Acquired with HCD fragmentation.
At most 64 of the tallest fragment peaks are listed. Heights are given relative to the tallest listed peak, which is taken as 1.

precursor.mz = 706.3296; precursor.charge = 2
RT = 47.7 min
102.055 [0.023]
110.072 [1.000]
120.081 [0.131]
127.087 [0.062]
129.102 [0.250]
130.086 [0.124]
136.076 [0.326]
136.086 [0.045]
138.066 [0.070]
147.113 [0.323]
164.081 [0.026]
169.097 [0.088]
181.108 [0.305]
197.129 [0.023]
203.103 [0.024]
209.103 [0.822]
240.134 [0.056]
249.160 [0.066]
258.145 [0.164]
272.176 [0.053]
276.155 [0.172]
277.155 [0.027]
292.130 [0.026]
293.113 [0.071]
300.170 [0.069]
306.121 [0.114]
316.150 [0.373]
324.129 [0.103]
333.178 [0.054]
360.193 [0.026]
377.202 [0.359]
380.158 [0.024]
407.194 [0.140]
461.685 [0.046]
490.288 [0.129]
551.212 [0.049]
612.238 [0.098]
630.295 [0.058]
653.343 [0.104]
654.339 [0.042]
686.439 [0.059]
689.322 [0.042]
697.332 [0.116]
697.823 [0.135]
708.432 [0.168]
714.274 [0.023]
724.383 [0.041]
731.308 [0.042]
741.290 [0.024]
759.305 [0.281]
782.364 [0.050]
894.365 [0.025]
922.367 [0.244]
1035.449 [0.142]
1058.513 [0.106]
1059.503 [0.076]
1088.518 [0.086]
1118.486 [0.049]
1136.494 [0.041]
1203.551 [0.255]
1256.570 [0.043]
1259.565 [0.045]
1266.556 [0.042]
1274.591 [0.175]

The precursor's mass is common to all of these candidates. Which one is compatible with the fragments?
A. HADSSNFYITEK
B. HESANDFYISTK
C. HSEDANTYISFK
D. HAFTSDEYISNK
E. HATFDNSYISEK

It's A: HADSSNFYITEK.

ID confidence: 0.99
Fragment annotation: 110.07 imm(H) | 209.10 b2 | 377.20 y3 | 136.08 imm(Y) | 147.11 y1 | 181.11 a2 | 759.31 b7 | 1203.55 y10 | 129.10 y1-H2O | 922.37 b8 | 1274.59 y11 | 276.16 y2 | 258.15 y2-H2O | 1035.45 b9 | 697.82 p-NH3++ | 120.08 imm(F) | 490.29 y4 | 130.09 y1-NH3 | 306.12 b3-H2O | 653.34 y5 | 324.13 b3 | 612.24 b6 | 1088.52 y9 | 249.16 int. YI-CO | 1118.49 b10-H2O | 461.69 b8++ | 1256.57 y11-H2O | 731.31 a7 | 1136.49 b10 | 277.16 int. YI | 380.16 b7++ | 741.29 b7-H2O | 102.06 imm(E)